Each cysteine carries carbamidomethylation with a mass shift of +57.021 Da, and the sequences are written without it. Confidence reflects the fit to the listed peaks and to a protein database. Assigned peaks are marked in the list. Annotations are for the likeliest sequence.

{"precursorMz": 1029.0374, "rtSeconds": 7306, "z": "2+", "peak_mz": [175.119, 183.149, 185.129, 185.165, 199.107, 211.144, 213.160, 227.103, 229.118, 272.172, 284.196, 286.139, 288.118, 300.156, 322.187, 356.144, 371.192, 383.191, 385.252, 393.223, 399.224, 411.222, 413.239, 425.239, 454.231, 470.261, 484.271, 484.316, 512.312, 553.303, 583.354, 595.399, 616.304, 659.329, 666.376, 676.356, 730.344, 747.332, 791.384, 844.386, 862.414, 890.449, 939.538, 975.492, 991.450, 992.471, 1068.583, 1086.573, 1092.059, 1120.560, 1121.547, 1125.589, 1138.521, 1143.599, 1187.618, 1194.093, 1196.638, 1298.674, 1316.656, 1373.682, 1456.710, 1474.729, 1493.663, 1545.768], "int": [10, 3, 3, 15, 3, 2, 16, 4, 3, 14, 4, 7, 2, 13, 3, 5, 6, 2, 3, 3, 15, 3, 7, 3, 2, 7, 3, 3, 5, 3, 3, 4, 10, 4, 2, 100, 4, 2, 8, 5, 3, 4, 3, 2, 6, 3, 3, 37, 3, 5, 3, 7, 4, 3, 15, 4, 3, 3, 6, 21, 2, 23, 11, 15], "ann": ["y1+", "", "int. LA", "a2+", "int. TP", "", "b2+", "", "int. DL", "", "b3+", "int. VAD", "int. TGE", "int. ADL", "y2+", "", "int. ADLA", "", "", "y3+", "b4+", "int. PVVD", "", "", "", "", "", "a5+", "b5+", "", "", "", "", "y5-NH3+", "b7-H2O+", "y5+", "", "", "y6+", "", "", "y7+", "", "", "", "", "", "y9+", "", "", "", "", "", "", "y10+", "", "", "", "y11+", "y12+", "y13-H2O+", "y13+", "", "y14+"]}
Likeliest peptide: LVADLATGETPVVDPWAFR
Confidence in the match: high
Close rivals: n/a
Mods: none
Theoretical neutral mass: 2056.0629 Da
Precursor error: -1.3 ppm
Explained intensity: 70%
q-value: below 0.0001
From protein: Amino acid deaminase, putative (SPO0428, Q5LWB4)
Protein's organism: Ruegeria pomeroyi
Neutral mass: 2056.060 Da

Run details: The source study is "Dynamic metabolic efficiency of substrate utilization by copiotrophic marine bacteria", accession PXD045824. Species in the dataset: Alteromonas macleodii and Ruegeria pomeroyi DSS-3. Conditions of this sample: strain: DSS-3; material: cells; medium: acetate. The digestion used trypsin. MS/MS acquired on Orbitrap Fusion.